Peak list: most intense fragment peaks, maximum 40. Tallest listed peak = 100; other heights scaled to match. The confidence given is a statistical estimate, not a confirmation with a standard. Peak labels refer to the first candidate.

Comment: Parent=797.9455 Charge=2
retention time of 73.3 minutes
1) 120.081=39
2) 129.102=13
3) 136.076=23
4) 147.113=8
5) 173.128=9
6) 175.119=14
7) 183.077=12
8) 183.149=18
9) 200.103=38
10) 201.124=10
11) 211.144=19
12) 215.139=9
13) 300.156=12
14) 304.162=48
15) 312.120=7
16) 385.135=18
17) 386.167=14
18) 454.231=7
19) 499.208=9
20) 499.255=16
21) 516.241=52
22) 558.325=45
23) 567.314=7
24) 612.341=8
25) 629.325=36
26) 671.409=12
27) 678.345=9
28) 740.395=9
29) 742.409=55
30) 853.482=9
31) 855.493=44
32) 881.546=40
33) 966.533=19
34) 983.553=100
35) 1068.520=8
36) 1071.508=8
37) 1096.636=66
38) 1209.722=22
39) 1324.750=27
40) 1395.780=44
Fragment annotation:
y1 175.119
y2 304.162
y4 516.241
y5 629.325
y6 742.409
y7 855.493
y8 983.553
y9 1096.636
y10 1209.722
y11 1324.750
y12 1395.780
b2 200.103
b4 386.167
b5 499.255
b6 612.341
b7 740.395
b8 853.482
y8-NH3 966.533
b2-NH3 183.077
internal LP-CO 183.149
internal LP 211.144
internal ADL 300.156
Putative peptide: AQADLIQILLPDER (prob. 99%)
PTMs: none; Elemental formula: C70H119N19O23; Precursor mass error: +2.4 ppm; Share of listed intensity explained: 71%; Backbone bonds with an ion: 11 of 13; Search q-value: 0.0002; Cleavage: one end was not made by the enzyme; Stretches of unproven order: A1-Q2, P11-D12

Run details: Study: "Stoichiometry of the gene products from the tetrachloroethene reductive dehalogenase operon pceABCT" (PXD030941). Digested with trypsin. The measurements were made on Orbitrap Exploris 480.